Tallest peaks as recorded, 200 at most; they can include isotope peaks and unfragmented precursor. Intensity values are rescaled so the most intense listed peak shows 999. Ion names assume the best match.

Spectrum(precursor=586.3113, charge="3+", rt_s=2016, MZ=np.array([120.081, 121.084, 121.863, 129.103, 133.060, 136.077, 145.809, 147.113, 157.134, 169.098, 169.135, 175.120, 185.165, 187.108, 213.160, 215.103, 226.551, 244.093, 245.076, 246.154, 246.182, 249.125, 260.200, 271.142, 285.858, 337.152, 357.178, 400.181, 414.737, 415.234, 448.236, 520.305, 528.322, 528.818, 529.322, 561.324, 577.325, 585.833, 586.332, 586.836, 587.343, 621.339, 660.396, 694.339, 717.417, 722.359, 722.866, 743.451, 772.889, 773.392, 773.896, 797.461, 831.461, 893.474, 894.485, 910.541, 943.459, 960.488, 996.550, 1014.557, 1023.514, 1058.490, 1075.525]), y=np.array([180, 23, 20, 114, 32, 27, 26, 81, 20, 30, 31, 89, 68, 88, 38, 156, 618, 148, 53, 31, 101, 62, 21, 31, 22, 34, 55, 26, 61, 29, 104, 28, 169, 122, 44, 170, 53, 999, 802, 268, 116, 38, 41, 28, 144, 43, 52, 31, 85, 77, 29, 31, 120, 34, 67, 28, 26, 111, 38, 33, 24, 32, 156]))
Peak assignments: y1 175.12, y2 246.15, y7(2+) 414.74, y11(2+) 621.34, y13(2+) 722.36, y14(2+) 772.89, b2 213.16, a2 185.17, y7(2+) iso1 415.23, y13(2+) iso1 722.87, y14(2+) iso1 773.39, y14(2+) iso2 773.90
Candidates:
1. VLTSDAVQDPTRVEAR: 90%
Modifications: none | Chemical formula: C73H125N23O27 | Monoisotopic mass: 1755.9115 Da | Matched intensity: 10% | Cleavages seen: 6 of 15 | Measured neutral mass: 1755.912 Da | Residues whose order the peaks leave open: V1-L2, S4-D5, A6-D9, P10-E14

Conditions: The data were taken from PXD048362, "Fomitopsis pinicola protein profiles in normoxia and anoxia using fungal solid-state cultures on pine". Sample from Fomitopsis pinicola. Proteolysis: trypsin. The mass spectrometer was Orbitrap Exploris 480.